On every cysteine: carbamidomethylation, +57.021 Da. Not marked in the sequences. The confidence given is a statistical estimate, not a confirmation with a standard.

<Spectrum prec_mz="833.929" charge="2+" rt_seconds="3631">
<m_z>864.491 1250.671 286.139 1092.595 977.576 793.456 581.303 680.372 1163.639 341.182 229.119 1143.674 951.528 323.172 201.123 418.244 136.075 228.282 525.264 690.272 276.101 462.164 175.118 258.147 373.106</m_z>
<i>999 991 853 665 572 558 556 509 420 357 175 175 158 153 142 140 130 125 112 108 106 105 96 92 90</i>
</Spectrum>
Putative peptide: LDGMSADIALVYSVGR
Estimated confidence: 0.99
Not ruled out: none
PTMs: none
Chemical formula: C72H119N19O24S
Monoisotopic mass: 1665.8396 Da
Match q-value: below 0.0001
Source protein: M28-family zinc peptidase (CCNA_03205, A0A0H3CE84)
Position in protein: 506-521
Precursor neutral mass: 1665.843 Da
Fragment assignments: 175.118 (y1) | 418.244 (y4) | 581.303 (y5) | 680.372 (y6) | 793.456 (y7) | 864.491 (y8) | 977.576 (y9) | 1092.595 (y10) | 1163.639 (y11) | 1250.671 (y12) | 229.119 (b2) | 286.139 (b3) | 690.272 (b7) | 201.123 (a2) | 258.147 (a3) | 276.101 (internal-GMS) | 136.075 (imm(Y))

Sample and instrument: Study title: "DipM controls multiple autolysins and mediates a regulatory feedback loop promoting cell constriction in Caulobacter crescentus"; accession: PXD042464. organism=Caulobacter vibrioides. Experimental condition: strain: NA1000 derivative; material: cells; extract: anti-FLAG co-immunoprecipitation after formaldehyde crosslinking. Digestion of the proteins employed trypsin. Precursors were fragmented using HCD; instrument: Q Exactive Plus.